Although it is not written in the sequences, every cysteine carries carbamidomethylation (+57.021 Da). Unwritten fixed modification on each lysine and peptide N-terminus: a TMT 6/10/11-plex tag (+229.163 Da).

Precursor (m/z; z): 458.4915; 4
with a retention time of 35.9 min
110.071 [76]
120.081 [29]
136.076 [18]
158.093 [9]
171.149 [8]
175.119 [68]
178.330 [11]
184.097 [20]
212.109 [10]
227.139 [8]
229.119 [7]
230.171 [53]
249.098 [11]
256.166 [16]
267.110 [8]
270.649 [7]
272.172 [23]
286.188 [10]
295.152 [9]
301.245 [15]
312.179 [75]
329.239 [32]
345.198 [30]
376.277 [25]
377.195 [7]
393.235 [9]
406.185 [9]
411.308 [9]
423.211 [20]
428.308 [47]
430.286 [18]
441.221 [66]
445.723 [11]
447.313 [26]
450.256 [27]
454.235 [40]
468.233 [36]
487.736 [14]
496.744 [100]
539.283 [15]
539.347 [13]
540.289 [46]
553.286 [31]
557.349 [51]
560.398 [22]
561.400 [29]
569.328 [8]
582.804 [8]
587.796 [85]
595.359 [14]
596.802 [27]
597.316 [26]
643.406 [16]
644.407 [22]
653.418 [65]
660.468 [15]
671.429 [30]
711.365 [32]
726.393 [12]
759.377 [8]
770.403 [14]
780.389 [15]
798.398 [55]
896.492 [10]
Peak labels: 175.119 [y1 +R]; 312.179 [y2 +H]; 441.221 [y3 +E]; 540.289 [y4 +V]; 270.649 [y4++]; 726.393 [y6 +SV]; 896.492 [y8 +GL]; 393.235 [b1 +Y]; 450.256 [b2 +G]; 711.365 [b4 +FN]; 798.398 [b5 +S]; 468.233 [b6++ +H]; 496.744 [b7++ +G]; 553.286 [b8++ +L]; 596.802 [b9++ +S]; 158.093 [y1-NH3]; 295.152 [y2-NH3]; 423.211 [y3-H2O]; 212.109 [y3-H2O++]; 780.389 [b5-H2O]; 487.736 [b7-H2O++]; 587.796 [b9-H2O++]; 569.328 [a3]; 770.403 [a5]; 454.235 [prec-NH3++++]; 229.119 [int VE]; 249.098 [int EH-H2O]; 267.110 [int EH]; 110.071 [immonium H]; 120.081 [immonium F]; 136.076 [immonium Y]; 230.171 [whole tag]
Candidates:
#1 YGFNSHGLSVVEHR: 99%
Monoisotopic mass: 1829.9376 Da
Error: -0.4 ppm
Intensity explained: 61%
Bond coverage: 12 of 13
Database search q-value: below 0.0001
Source protein: Dihydroorotate dehydrogenase (quinone), mitochondrial (DHODH, Q02127)
Protein positions: 146-159

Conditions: Species sampled: Homo sapiens. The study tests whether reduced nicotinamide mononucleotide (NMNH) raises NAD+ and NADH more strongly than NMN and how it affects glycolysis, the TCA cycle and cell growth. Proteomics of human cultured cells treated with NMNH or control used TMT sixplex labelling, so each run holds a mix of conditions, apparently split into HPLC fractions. Proteins extracted in 8 M urea, reduced, alkylated, trypsin digested 14 h, TMT sixplex labelled, pooled, desalted, HPLC fractionated; nano-LC-MS/MS on Orbitrap Fusion Lumos in data-dependent acquisition. Experimental condition: material: cultured cells. Protease: trypsin. Data were collected with HCD fragmentation on Orbitrap Fusion Lumos.